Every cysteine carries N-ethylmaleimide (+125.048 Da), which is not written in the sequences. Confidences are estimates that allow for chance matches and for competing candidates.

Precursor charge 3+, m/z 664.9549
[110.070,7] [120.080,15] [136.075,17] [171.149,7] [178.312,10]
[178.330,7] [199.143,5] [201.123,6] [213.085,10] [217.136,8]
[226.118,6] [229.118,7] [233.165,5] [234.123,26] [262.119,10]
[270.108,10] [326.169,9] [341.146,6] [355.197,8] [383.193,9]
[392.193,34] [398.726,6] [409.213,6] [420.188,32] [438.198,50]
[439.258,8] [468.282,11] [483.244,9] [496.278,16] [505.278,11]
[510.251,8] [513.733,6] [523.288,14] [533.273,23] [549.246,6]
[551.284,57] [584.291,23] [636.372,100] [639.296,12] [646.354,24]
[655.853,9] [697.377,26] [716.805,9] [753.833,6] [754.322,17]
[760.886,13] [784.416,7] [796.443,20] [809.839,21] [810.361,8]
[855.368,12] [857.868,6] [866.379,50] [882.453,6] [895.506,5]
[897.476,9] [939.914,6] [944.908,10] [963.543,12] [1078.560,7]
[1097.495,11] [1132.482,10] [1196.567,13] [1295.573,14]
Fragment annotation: H immonium at 110.070 | F immonium at 120.080 | Y immonium at 136.075 | a(2) at 234.123 | b(2) at 262.119 | y(4) at 510.251 | y(5) at 639.296 | y(11)(2+) at 716.805 | y(6) at 754.322 | y(13)(2+) at 809.839 | y(7) at 855.368 | y(14)-17(2+) at 857.868 | y(14)(2+) at 866.379 | y(15)(2+) at 939.914 | y(9) at 1132.482
Putative peptide: NFLGEHYNYTDEGMFR
Posterior probability: 99%
Other candidates: none in contention
Calculated monoisotopic mass: 1991.8472 Da
Precursor error: -2.2 ppm
Share of listed intensity explained: 24%
Backbone bonds with an ion: 9 of 15
Protein: BY PROTMAP: gi|472580437|gb|EMS18237.1| delta-12 fatty acid desaturase [Rhodosporidium toruloides NP11] gi|647395144|emb|CDR36347.1| RHTO0S02e00760g1_1 [Rhodosporidium toruloides] (FGENESH: predicted gene_1.422, A0A0K3CBP2)
Position in protein: 390-405
Measured neutral mass: 1991.843 Da
Residues the ladder does not order: G4-E5, H6-Y7, N8-Y9, G13-R16

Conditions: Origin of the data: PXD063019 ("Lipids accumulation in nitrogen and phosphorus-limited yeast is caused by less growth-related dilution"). Species listed for the study: Yarrowia lipolytica and Rhodotorula toruloides. The enzyme used for digestion was trypsin. Fragmentation used: HCD.